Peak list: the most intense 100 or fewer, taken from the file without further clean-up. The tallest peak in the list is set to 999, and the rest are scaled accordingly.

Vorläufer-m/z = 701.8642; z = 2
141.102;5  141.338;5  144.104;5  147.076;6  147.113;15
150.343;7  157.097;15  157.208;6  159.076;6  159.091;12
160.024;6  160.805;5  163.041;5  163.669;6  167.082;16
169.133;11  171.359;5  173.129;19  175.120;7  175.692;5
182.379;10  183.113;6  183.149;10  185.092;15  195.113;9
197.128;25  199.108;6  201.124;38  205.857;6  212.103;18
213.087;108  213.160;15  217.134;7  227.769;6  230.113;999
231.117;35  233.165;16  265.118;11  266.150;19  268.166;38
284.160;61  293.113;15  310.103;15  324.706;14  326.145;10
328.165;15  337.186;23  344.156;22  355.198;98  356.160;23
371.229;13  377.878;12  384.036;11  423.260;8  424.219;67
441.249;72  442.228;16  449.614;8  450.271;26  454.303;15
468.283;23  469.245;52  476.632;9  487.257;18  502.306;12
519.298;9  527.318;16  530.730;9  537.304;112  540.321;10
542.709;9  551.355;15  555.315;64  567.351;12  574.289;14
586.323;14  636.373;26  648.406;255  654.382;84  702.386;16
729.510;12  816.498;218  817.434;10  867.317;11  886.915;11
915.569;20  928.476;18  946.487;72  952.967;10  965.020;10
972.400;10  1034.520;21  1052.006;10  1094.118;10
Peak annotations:
y2 230.113
y3 344.156
b2 185.092
b3 284.160
b4 355.198
b5 442.228
b6 555.315
b7 654.382
b9 946.487
y2-H2O 212.103
y2-NH3 213.087
y3-H2O 326.145
b2-H2O 167.082
b3-H2O 266.150
b4-H2O 337.186
b5-H2O 424.219
b6-H2O 537.304
b7-H2O 636.373
b9-H2O 928.476
a2 157.097
a6 527.318
internal AS 159.076
internal PV-CO 169.133
internal SI-CO 173.129
internal SI-H2O 183.113
internal PV 197.128
internal SI 201.124
internal IV 213.160
internal YE-CO 265.118
internal PVA 268.166
internal YE 293.113
internal VASI 371.229
internal PVASI 468.283
internal PVASIV 567.351
y2 isotope 231.117
Rank 1: SPVASIVYELNPN
Posterior probability: 99%
Modified residues: none
Calculated mass: 1401.7140 Da
Precursor error: -0.1 ppm
Intensity explained: 64%
Protein: Asparagine--tRNA ligase, cytoplasmic (Nars1, Q8BP47)
Position in protein: 379-391
Termini: one end was not made by the enzyme

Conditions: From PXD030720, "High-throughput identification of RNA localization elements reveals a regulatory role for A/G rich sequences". The origin of the sample is Mus musculus. Sample details: material: RNA pull-down eluate from differentiated neuronal cell lysate; extract: desthiobiotinylated RNA affinity purification. The protein sample was treated with trypsin for digestion. Measurements were performed with Q Exactive HF as the instrument. Where isotope peaks gave a fragment's charge, it was converted to its singly charged m/z.